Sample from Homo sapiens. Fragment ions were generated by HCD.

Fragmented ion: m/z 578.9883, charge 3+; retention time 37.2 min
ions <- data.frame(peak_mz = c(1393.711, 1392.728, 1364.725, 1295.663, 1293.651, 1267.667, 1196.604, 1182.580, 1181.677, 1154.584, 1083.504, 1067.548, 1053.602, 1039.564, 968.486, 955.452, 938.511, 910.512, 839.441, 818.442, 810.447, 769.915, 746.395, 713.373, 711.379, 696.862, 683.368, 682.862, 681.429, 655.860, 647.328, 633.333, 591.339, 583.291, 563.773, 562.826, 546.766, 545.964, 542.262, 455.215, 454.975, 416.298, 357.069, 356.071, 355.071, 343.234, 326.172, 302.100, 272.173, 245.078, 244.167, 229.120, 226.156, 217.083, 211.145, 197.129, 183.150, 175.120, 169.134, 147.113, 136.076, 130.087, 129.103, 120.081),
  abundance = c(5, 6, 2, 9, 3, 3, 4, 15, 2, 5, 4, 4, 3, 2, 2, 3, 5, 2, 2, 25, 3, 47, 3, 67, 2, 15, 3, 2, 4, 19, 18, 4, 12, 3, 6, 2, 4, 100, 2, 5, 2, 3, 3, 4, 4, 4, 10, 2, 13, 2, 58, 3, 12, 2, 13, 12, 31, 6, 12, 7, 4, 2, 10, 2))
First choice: VPLDEGASERPLQVPK
Estimated probability: 0.99
Modifications: none
Chemical formula: C76H127N21O25
Calculated mass: 1733.9312 Da
Precursor mass error: +6.8 ppm
Bond coverage: 11 of 15
Source protein: Inositol polyphosphate 5-phosphatase OCRL (OCRL, Q01968)
Organism: Homo sapiens
Precursor neutral mass: 1733.943 Da
Residues the ladder does not order: S8-R10, P11-Q13
Ions assigned:
545.964,y15 3+
713.373,y13 2+
244.167,y2
769.915,y14 2+
183.150,internal PL-CO
818.442,y15 2+
655.860,y12 2+
696.862,b13 2+
211.145,internal PL
226.156,y2-H2O
197.129,b2
169.134,a2
591.339,y11 2+
326.172,internal PLD
129.103,y1-H2O
147.113,y1
1392.728,b13
455.215,internal PLDE
681.429,y6
343.234,y3
746.395,b14 2+
1053.602,y9
229.120,internal LD
562.826,y10 2+
1181.677,y11
217.083,internal SE
245.078,internal DE
130.087,y1-NH3
1364.725,a13
302.100,internal DEG